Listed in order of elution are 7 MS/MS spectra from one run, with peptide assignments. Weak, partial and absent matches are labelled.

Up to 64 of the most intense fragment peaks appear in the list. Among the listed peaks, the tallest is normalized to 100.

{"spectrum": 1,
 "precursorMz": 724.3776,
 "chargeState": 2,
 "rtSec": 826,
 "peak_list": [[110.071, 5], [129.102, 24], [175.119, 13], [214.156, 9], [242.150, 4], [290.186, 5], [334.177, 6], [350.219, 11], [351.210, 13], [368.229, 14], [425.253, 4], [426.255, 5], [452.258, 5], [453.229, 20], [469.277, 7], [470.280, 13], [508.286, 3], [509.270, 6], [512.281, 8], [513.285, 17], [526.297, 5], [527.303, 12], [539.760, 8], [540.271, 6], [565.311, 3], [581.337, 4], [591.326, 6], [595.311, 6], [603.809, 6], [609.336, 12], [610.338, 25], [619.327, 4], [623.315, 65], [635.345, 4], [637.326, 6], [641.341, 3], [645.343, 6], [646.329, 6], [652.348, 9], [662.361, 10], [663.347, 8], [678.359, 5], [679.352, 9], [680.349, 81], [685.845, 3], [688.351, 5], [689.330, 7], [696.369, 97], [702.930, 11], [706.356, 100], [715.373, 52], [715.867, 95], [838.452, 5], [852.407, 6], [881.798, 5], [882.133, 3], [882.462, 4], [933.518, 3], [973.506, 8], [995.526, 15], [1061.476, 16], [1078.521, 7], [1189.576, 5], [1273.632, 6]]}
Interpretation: QIKPEQRDFMR (98%)
Fragment assignments:
mz,ion
175.119,y1
214.156,a2
242.150,b2
453.229,y3
539.760,y8^2
603.809,y9^2
637.326,b10^2
706.356,y5-H2O
715.373,p-H2O^2
715.867,p-NH3^2
852.407,y6
995.526,b8
1061.476,y8-NH3
1078.521,y8
1189.576,y9-NH3
1273.632,b10

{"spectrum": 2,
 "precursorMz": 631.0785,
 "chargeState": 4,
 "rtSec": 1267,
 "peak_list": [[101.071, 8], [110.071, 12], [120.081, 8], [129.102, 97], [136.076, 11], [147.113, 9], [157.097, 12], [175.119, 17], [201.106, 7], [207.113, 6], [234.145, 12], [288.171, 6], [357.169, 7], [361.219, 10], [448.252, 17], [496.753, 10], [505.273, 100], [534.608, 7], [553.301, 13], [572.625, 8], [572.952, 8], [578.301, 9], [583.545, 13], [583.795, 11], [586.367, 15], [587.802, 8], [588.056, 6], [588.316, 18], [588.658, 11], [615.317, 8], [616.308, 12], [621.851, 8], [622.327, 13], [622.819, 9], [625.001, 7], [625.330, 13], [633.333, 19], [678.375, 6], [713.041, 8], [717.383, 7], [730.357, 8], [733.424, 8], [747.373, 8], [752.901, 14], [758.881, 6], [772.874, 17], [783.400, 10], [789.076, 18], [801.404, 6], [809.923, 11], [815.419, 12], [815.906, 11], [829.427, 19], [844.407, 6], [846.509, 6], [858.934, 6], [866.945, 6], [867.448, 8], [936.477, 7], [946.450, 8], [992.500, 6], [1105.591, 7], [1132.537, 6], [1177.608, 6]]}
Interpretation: GVPMHKALANEIKEAANNQGSSVR (90%)
Fragment assignments:
mz,ion
101.071,imm Q
110.071,imm H
129.102,a2
157.097,b2
175.119,y1
361.219,y3
448.252,y4
505.273,y5
615.317,y6-H2O
616.308,y6-NH3
622.327,b12-H2O^2
622.819,b12-NH3^2
633.333,y6
678.375,int. PMHKAL
713.041,y20^3
730.357,y7-NH3
747.373,y7
789.076,y22^3
936.477,y18^2
1132.537,y11

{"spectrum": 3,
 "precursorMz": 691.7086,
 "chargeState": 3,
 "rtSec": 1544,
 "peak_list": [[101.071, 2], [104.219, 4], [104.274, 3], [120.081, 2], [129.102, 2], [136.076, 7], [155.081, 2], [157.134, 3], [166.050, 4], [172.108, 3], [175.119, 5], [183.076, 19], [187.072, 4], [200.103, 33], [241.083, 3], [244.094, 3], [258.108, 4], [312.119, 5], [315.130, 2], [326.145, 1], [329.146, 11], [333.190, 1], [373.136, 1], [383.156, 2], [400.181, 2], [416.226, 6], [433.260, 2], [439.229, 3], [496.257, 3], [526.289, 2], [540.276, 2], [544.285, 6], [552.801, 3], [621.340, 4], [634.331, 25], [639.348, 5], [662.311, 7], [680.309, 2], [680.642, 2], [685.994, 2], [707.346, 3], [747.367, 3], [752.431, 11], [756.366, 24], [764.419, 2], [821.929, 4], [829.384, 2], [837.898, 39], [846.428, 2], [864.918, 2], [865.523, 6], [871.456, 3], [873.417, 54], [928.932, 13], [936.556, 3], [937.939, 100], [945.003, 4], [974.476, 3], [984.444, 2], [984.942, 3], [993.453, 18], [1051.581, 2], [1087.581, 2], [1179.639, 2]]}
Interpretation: AIFVDNGLLRKNEAEEVR (90%)
Fragment assignments:
mz,ion
120.081,imm F
157.134,a2
175.119,y1
764.419,y13^2
821.929,y14^2
829.384,y7-NH3
871.456,y15^2
945.003,y16^2
974.476,y8
Further peaks fit a co-eluting peptide: TSHITVILADQEG/2 at m/z 692.36, with b3 326.145, b4 439.229, b5 540.276, b6 639.348, b7 752.431, b9 936.556, b10 1051.581, b11 1179.639

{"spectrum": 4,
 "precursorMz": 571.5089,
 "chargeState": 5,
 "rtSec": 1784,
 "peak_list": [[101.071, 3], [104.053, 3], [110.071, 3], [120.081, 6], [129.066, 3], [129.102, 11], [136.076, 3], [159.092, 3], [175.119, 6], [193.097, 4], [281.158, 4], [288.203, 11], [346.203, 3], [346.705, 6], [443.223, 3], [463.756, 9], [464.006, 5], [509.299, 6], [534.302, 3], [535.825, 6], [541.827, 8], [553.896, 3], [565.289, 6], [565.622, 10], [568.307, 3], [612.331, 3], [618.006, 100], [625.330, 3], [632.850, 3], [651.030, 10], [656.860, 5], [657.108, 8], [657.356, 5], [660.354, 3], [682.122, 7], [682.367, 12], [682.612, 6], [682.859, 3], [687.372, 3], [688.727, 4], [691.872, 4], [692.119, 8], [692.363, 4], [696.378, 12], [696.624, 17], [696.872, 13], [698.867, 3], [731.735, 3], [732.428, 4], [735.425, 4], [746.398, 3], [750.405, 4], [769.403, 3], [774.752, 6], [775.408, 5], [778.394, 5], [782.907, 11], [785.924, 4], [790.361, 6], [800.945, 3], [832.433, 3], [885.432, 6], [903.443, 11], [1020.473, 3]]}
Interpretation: AGTSSKEELVPVRDGEQAALREIEIR (90%)
Fragment assignments:
mz,ion
101.071,a2
129.066,b2
175.119,y1
288.203,y2
443.223,b9-H2O^2
535.825,y9^2
618.006,y16^3
651.030,y17^3
688.727,y18^3
731.735,y19^3
750.405,y13^2
774.752,y20^3
775.408,b22^3
790.361,b8
885.432,b9-H2O
903.443,b9

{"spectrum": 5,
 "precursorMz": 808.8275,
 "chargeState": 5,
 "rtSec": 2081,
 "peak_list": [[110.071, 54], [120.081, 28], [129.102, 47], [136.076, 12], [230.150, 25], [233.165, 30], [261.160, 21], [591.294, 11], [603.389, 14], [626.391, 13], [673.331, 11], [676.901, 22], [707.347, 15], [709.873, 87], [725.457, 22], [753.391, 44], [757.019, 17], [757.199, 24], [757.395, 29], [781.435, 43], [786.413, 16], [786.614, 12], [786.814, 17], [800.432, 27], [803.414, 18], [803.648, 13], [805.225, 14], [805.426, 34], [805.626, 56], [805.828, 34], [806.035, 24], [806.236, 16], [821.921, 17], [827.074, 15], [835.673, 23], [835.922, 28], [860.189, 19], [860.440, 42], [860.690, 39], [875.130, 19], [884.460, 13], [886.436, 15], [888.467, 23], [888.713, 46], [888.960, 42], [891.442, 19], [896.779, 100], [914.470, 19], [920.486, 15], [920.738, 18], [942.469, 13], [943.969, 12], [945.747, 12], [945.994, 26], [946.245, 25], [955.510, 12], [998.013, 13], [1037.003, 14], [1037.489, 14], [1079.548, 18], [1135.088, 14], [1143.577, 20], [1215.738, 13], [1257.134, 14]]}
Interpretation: LFTKLVEGITLHPIYNKWDEHSPVMPAGQFPYRR (90%)
Fragment assignments:
mz,ion
110.071,imm H
120.081,imm F
136.076,imm Y
233.165,a2
261.160,b2
591.294,y15^3
603.389,b5
676.901,b12^2
709.873,y12^2
753.391,y13^2
805.225,p-H2O^5
805.426,p-NH3^5
805.626,p-NH3^5 iso1
805.828,p-NH3^5 iso2
806.035,p-NH3^5 iso3
821.921,y14^2
886.436,y15^2
896.779,y22^3
942.469,y23^3
943.969,y16^2
1037.003,y17^2
1215.738,b11

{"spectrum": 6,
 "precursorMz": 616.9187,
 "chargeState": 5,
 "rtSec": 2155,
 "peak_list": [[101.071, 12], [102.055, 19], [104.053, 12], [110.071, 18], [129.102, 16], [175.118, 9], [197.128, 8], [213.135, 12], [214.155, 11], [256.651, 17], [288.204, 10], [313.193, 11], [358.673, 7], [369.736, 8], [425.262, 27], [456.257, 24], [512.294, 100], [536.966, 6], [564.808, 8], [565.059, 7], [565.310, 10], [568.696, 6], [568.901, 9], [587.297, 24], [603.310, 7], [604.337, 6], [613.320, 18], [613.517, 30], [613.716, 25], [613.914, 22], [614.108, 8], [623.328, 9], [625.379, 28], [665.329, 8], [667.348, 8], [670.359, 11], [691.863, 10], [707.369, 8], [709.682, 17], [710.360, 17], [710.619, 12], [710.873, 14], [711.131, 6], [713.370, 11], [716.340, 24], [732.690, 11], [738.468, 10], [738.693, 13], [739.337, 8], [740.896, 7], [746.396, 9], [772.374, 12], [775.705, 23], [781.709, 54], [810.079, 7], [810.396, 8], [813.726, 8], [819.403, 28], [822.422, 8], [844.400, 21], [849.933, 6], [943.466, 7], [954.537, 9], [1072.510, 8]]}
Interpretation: RAEVMEQVEKEIQQHYQSELISHIR (99%)
Fragment assignments:
mz,ion
101.071,imm Q
102.055,imm E
104.053,imm M
110.071,imm H
175.118,y1
213.135,y3^2
256.651,y4^2
288.204,y2
313.193,y5^2
358.673,b6^2
369.736,y6^2
425.262,y3
456.257,b4
512.294,y4
587.297,b5
613.320,p-H2O^5
613.517,p-NH3^5
613.716,p-NH3^5 iso1
613.914,p-NH3^5 iso2
623.328,y10^2
625.379,y5
665.329,b11^2
670.359,y16^3
691.863,y11^2
709.682,b17^3
713.370,y17^3
716.340,b6
738.468,y6
738.693,b18^3
746.396,y18^3
781.709,b19^3
819.403,b20^3
844.400,b7
849.933,b14^2
943.466,b8
954.537,y8
1072.510,b9

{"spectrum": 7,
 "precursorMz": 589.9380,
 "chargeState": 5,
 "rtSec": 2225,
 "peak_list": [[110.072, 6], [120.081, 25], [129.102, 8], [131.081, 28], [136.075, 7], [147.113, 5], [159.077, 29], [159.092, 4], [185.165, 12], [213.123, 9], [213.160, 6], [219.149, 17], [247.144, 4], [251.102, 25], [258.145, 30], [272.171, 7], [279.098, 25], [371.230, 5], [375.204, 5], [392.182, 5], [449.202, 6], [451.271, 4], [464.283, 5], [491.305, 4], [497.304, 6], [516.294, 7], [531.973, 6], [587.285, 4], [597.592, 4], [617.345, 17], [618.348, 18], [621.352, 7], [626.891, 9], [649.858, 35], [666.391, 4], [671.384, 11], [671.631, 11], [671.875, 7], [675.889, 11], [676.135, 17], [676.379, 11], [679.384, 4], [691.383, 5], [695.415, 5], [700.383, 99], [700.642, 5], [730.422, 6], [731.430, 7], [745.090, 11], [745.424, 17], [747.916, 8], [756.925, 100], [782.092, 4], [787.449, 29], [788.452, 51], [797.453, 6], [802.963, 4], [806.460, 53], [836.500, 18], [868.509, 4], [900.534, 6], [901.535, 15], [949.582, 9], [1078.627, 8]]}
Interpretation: FVEALHQHGPLLDVHTALAIPRELLR (60%)
Fragment assignments:
mz,ion
110.072,imm H
120.081,imm F
219.149,a2
247.144,b2
626.891,y11^2
671.875,b12^2
695.415,y12^2
949.582,y8-H2O
Further peaks fit a co-eluting peptide: DYIGLTMLPR/2 at m/z 589.82, with y2 272.171, b2 279.098, b3 392.182, b4 449.202, y4 516.294, y5 617.345, y7 787.449, y8 900.534

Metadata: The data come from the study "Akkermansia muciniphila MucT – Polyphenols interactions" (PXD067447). Sample: Akkermansia muciniphila ATCC BAA-835. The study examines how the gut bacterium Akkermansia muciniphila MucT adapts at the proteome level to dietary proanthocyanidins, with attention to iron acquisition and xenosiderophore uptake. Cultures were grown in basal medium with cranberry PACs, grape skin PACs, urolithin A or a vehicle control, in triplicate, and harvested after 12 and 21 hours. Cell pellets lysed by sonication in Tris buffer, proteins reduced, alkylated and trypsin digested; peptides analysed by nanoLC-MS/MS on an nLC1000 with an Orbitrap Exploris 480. Sample conditions: strain: MucT (ATCC BAA-835); material: cells; medium: basal medium; treatment: vehicle control; time: 21 h. Enzyme: trypsin. The mass spectrometer used was Orbitrap Exploris 480, with HCD as the fragmentation method.